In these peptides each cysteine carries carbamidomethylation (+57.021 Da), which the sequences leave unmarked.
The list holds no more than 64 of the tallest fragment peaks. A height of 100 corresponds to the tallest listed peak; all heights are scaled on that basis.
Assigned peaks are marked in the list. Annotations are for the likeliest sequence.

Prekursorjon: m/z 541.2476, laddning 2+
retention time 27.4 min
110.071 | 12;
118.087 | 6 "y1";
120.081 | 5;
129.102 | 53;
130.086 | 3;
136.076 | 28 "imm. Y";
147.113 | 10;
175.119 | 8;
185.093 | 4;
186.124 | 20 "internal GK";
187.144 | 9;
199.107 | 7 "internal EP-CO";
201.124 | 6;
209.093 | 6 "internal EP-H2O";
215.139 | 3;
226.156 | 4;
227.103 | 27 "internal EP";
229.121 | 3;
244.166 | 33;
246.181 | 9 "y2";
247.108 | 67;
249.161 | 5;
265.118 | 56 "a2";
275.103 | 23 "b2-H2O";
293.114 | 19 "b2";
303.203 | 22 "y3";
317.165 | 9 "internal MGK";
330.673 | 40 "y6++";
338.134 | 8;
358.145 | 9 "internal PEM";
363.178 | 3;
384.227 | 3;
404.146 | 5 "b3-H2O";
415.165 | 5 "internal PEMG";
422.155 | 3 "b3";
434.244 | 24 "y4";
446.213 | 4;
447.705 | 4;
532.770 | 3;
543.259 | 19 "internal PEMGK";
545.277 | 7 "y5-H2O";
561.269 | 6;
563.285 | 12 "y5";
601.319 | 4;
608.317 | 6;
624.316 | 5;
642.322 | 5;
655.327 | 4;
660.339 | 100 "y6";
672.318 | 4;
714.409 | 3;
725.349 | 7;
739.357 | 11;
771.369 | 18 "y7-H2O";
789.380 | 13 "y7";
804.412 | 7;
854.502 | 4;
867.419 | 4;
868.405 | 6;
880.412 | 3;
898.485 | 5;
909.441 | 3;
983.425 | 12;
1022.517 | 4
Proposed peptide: EYEPEMGKV
Confidence: very high, 99%
Modifications: none; Monoisotopic mass: 1080.4798 Da; Error: +0.8 ppm; Intensity explained: 58%; Backbone bonds with an ion: 7 of 8; Observed mass: 1080.481 Da; Termini: one end was not made by the enzyme; Order not fixed by the main ion series: E1-Y2

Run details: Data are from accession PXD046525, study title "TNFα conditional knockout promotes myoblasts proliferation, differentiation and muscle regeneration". The material is from Mus musculus. The peptides come from proteins digested with trypsin. Instrument: Orbitrap Exploris 480, HCD.